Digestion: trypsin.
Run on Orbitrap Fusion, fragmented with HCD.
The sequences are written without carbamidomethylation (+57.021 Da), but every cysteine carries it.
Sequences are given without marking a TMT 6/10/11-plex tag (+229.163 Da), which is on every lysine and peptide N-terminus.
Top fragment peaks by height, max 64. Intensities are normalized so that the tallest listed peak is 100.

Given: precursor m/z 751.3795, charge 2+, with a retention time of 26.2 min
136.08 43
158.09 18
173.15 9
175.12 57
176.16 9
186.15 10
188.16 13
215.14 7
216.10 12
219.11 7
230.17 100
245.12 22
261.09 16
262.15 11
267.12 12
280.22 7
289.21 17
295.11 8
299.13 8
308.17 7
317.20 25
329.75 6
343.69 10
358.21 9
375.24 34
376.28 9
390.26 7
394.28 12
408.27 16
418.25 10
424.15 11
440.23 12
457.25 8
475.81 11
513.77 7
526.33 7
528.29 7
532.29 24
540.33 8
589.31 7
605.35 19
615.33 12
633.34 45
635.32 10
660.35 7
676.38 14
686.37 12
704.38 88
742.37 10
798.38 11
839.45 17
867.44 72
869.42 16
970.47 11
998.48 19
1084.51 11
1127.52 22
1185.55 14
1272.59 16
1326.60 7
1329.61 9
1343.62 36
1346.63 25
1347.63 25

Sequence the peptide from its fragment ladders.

Neutral mass 1500.744 Da (precursor m/z 751.3795, 2+).

y-ion series, C-terminus onward, starting at 19.018 (water plus a proton):
y1 175.12: +156.10 = R
y2 262.15: +87.03 = S
y3 375.24: +113.09 = L/I
y5 635.32: +260.08 = a gap that could be E + M
y6 798.38: +163.06 = Y
y7 869.42: +71.04 = A
y8 970.47: +101.05 = T
y9 1084.51: +114.04 = N
y10 1185.55: +101.04 = T
Between the last y ion and the whole peptide (MH+): 316.20 = S with the terminal +229.16

Stepping through the b ions from the N-terminus, beginning from a proton (1.007):
b1 317.20: +316.19 = S with the terminal +229.16
b2 418.25: +101.05 = T
b3 532.29: +114.04 = N
b4 633.34: +101.05 = T
b5 704.38: +71.04 = A
b6 867.44: +163.06 = Y
b7 998.48: +131.04 = M
b8 1127.52: +129.04 = E
Step from the final b ion to the whole peptide (MH+ - H2O): 356.22 = a gap (residues unknown)

The peptide STNTAYMELSR is the match, with a theoretical mass of 1500.745 Da. Telling L from I takes more than these masses.

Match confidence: 99%
Fragment matches: 230.17 = whole tag, 704.38 = b5, 867.44 = b6, 175.12 = y1, 633.34 = b4, 136.08 = Imm-Y, 375.24 = y3, 317.20 = b1, 532.29 = b3, 245.12 = y2-NH3, 1127.52 = b8, 605.35 = a4, 998.48 = b7, 158.09 = y1-NH3, 289.21 = a1, 839.45 = a6, 261.09 = int(ME), 869.42 = y7, 676.38 = a5, 1185.55 = y10, 615.33 = b4-H2O, 216.10 = int(TN), 686.37 = b5-H2O, 267.12 = int(YM-CO), 970.47 = y8, 262.15 = y2, 798.38 = y6, 424.15 = int(YME), 1084.51 = y9, 418.25 = b2, 635.32 = y5, 742.37 = precursor-H2O 2+, 358.21 = y3-NH3, 295.11 = int(YM), 390.26 = a2